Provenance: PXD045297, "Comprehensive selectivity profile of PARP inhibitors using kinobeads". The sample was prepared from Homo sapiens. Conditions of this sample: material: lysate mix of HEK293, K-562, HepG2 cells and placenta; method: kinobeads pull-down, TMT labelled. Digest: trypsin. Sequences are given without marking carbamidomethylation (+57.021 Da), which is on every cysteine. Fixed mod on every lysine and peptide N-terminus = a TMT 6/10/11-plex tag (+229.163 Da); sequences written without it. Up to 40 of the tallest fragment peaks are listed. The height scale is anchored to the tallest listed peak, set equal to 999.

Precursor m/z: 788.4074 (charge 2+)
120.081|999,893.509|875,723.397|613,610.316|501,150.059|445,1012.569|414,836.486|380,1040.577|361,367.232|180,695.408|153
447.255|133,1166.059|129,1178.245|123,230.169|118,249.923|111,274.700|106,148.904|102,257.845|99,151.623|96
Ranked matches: {"HENILGFIASDM": "99%"}
PTMs: only the fixed ones
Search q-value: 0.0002
From protein: Activin receptor type-1 (ACVR1, Q04771)
Species: Homo sapiens
Measured neutral mass: 1574.800 Da
Specificity: one end was not made by the enzyme
Residues whose order the peaks leave open: E2-N3, I8-D11
Interpreted peaks:
120.081  imm. F
893.509  b6
723.397  b4
610.316  b3
150.059  y1
836.486  b5
1040.577  b7
367.232  b1
695.408  a4
447.255  b6(2+)
230.169  cleaved tag